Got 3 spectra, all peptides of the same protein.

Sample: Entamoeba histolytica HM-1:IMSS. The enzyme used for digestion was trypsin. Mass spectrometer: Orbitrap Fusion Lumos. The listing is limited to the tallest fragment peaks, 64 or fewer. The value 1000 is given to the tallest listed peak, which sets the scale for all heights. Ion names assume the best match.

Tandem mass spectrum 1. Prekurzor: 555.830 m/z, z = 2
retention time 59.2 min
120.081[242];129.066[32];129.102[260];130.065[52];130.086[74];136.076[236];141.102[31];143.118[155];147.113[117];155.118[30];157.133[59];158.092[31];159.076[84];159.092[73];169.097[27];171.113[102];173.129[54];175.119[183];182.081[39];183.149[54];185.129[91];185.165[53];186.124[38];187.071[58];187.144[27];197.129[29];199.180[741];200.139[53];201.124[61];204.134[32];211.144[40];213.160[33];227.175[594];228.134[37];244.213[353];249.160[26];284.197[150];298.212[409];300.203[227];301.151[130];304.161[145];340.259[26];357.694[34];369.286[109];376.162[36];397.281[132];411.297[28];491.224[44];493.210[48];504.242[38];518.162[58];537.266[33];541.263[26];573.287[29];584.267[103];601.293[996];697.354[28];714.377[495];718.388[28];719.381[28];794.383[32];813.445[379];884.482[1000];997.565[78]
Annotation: 175.12 -> y1 +R, 304.16 -> y2 +E, 504.24 -> y4 +AE, 601.29 -> y5 +P, 301.15 -> y5 2+, 714.38 -> y6 +L, 357.69 -> y6 2+, 813.45 -> y7 +V, 884.48 -> y8 +A, 997.57 -> y9 +L, 227.18 -> b2 +LL, 298.21 -> b3 +A, 397.28 -> b4 +V, 158.09 -> y1-NH3, 584.27 -> y5-NH3, 697.35 -> y6-NH3, 199.18 -> a2, 369.29 -> a4, 141.10 -> int(PA-CO), 143.12 -> int(AV-CO), 157.13 -> int(LA-CO), 169.10 -> int(PA), 171.11 -> int(AV), 183.15 -> int(LP-CO), 185.13 -> int(LA), 185.17 -> int(VL-CO), 211.14 -> int(LP), 213.16 -> int(VL), 284.20 -> int(LAV)
Call: LLAVLPAEER (0.99)

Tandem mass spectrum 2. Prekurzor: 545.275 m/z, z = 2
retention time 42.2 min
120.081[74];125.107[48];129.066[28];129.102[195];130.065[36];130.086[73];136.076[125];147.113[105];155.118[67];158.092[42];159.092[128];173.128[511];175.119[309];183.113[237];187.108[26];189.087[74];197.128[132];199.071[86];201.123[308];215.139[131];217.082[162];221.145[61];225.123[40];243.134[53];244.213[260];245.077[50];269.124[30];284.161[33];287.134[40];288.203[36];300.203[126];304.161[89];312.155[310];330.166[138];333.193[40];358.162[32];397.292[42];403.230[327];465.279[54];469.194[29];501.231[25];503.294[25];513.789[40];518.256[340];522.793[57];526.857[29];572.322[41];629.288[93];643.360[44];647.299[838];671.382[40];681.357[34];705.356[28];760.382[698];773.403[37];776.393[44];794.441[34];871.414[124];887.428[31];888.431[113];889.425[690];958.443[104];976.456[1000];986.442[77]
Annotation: 175.12 -> y1 +R, 304.16 -> y2 +E, 403.23 -> y3 +V, 518.26 -> y4 +D, 647.30 -> y5 +E, 760.38 -> y6 +I, 889.43 -> y7 +E, 976.46 -> y8 +S, 201.12 -> b2 +LS, 330.17 -> b3 +E, 158.09 -> y1-NH3, 287.13 -> y2-NH3, 501.23 -> y4-NH3, 629.29 -> y5-H2O, 871.41 -> y7-H2O, 958.44 -> y8-H2O, 183.11 -> b2-H2O, 312.16 -> b3-H2O, 173.13 -> a2, 189.09 -> int(SE-CO), 199.07 -> int(SE-H2O), 215.14 -> int(EI-CO), 217.08 -> int(SE), 225.12 -> int(EI-H2O), 243.13 -> int(EI), 245.08 -> int(ED), 358.16 -> int(IED)
Call: LSEIEDVER (0.99)

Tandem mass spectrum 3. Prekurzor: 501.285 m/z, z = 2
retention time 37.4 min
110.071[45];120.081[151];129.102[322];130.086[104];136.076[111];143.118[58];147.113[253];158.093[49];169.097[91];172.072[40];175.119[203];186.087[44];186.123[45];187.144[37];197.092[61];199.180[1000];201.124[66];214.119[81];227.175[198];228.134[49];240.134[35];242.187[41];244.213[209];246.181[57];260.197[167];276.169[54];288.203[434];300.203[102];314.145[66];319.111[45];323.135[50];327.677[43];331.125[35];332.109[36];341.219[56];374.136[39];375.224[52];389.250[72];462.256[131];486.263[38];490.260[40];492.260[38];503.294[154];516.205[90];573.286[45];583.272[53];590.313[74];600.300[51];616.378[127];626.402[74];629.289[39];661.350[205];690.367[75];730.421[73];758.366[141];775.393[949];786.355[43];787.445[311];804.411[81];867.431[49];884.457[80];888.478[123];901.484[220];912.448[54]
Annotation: 147.11 -> y1 +K, 260.20 -> y2 +L, 375.22 -> y3 +D, 462.26 -> y4 +S, 590.31 -> y5 +Q, 661.35 -> y6 +A, 775.39 -> y7 +N, 888.48 -> y8 +I, 227.18 -> b2 +LI, 341.22 -> b3 +N, 129.10 -> y1-H2O, 130.09 -> y1-NH3, 242.19 -> y2-H2O, 573.29 -> y5-NH3, 758.37 -> y7-NH3, 199.18 -> a2, 158.09 -> int(NA-CO), 186.09 -> int(NA), 228.13 -> int(IN), 314.15 -> int(NAQ), 331.13 -> int(QSD)
Call: LINAQSDLK (0.99)

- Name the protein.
  Uncharacterized protein (EHI_107130, C4M154).

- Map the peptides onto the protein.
  LSEIEDVER (35-43), LLAVLPAEER (96-105), LINAQSDLK (318-326).

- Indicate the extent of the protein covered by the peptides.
  8% coverage, from 28 of 347 residues.